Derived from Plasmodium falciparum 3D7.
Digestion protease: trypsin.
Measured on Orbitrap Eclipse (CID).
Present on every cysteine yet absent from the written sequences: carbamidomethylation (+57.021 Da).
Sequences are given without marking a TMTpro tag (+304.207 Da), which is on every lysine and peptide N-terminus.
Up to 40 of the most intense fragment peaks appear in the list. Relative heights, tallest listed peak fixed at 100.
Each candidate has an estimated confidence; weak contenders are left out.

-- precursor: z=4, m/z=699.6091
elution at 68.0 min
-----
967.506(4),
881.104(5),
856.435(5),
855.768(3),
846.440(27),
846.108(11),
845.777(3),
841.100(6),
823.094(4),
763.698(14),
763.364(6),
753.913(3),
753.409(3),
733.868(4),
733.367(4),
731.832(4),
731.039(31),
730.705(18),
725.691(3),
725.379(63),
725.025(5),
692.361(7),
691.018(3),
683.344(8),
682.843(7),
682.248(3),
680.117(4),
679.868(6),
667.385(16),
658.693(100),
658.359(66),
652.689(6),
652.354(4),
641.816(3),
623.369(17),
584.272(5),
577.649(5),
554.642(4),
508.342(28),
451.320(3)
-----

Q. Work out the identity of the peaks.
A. 451.320 (y1), 508.342 (y2), 623.369 (y3), 667.385 (y6 2+), 753.409 (y8 2+), 554.642 (y9 3+), 691.018 (y12 3+), 725.379 (b4), 967.506 (b6), 731.832 (b10 2+), 725.025 (b13 3+), 763.364 (b14 3+), 682.843 (b10-H3PO4 2+), 683.344 (b10-H3PO4 2+ isotope), 753.913 (y8 2+ isotope), 763.698 (b14 3+ isotope)

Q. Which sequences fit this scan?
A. {"AYADIES(+79.97)RGDYKDDGK": "99%"}

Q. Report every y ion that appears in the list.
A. y1, y2, y3, y6, y8, y9 and y12.